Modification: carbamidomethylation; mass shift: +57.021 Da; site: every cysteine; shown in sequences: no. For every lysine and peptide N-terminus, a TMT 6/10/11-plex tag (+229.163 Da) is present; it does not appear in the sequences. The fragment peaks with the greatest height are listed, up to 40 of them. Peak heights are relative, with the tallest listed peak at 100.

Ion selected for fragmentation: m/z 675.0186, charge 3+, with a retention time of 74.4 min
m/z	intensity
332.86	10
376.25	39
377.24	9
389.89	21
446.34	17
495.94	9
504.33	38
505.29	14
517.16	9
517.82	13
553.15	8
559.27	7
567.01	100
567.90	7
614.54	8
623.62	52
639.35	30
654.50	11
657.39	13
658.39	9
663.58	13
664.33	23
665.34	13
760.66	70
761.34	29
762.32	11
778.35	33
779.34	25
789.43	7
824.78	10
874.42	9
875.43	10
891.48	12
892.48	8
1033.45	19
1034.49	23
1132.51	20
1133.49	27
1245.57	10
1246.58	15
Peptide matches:
1) ESLTEEDVLNCQK - secure
Modified residues: only the fixed ones; Elemental formula: C79[13C]8H145N19[15N]2O31S; Mass error: -0.3 ppm; Cleavages seen: 9 of 12; Neutral mass: 2022.034 Da
Fragment matches:
332.86	10	y(3)²⁺
376.25	39	y(1)
377.24	9	y(1) M+1
389.89	21	y(4)²⁺
446.34	17	y(5)²⁺ or b(2)
495.94	9	y(6)²⁺
504.33	38	y(2)
505.29	14	y(2) M+1
517.16	9	b(7)²⁺
517.82	13	unassigned
553.15	8	y(7)²⁺
559.27	7	b(3)
567.01	100	b(8)²⁺
567.90	7	unassigned
614.54	8	b(9)-H2O²⁺
623.62	52	b(9)²⁺
639.35	30	unassigned
654.50	11	unassigned
657.39	13	unassigned
658.39	9	unassigned
663.58	13	unassigned
664.33	23	y(3)
665.34	13	unassigned
760.66	70	b(11)²⁺
761.34	29	y(4)-NH3 or a(5)
762.32	11	unassigned
778.35	33	y(4)
779.34	25	unassigned
789.43	7	b(5)
824.78	10	unassigned
874.42	9	y(5)-NH3
875.43	10	unassigned
891.48	12	y(5)
892.48	8	y(5) M+1
1033.45	19	b(7)
1034.49	23	unassigned
1132.51	20	b(8)
1133.49	27	unassigned
1245.57	10	b(9)
1246.58	15	unassigned

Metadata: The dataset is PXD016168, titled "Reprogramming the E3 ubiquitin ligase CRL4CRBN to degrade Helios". Source organism: Homo sapiens. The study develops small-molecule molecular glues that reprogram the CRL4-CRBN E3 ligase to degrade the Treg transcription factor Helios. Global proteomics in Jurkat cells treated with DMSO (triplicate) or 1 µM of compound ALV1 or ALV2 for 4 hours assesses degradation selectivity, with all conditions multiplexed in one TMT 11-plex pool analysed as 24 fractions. Recorded for this sample: run type: fraction series; strain: Jurkat; material: cells; health: T-cell acute lymphoblastic leukemia cell line; time: 4 hours; tmt channels: vehicle (DMSO) x3, ALV1 1 µM, ALV2 1 µM; fraction: 6. Digestion: trypsin. Precursors were fragmented using CID; instrument: Orbitrap Fusion Lumos. Low-resolution MS/MS; allow 0.5 m/z on fragment masses.